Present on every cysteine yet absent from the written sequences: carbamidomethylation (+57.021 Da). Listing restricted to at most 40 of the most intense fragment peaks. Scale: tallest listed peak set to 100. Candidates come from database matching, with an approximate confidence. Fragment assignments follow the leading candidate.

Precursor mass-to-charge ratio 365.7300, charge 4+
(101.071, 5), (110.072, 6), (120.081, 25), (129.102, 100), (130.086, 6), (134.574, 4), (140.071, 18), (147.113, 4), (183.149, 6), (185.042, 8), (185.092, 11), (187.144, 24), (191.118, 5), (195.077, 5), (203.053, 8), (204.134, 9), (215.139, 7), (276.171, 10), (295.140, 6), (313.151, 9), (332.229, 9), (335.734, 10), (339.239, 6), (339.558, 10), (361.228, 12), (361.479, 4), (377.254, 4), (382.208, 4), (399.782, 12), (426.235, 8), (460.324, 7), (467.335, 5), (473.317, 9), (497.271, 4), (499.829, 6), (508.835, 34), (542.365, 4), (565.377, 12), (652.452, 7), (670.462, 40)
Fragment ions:
147.113	y1
204.134	y2
332.229	y3
460.324	y4
670.462	y6
335.734	y6^2
399.782	y7^2
473.317	y8^2
508.835	y9^2
339.558	y9^3
565.377	y10^2
377.254	y10^3
129.102	y1-H2O
130.086	y1-NH3
313.151	b3-H2O
426.235	b4-H2O
497.271	b5-H2O
101.071	a1
361.228	precursor-H2O^4
187.144	TL-CO internal
215.139	TL internal
276.171	FK internal
339.239	KPI internal
467.335	KPIK internal
120.081	Imm-F
361.479	precursor-H2O^4 iso1
First choice: QTTLAFKPIKKGK (confidence 0.99)
Calculated mass: 1458.8922 Da
Bond coverage: 9 of 12
Protein: DNA topoisomerase 2-alpha (TOP2A, P11388)
Protein's organism: Homo sapiens

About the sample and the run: Sample source (organism): Homo sapiens. Experimental condition: strain: K562; material: nuclear fraction; extract: total protein; method: nanoLC-MS/MS Q Exactive Plus, data-dependent; fraction: unfractionated. Proteins were digested with trypsin. Fragmentation = HCD.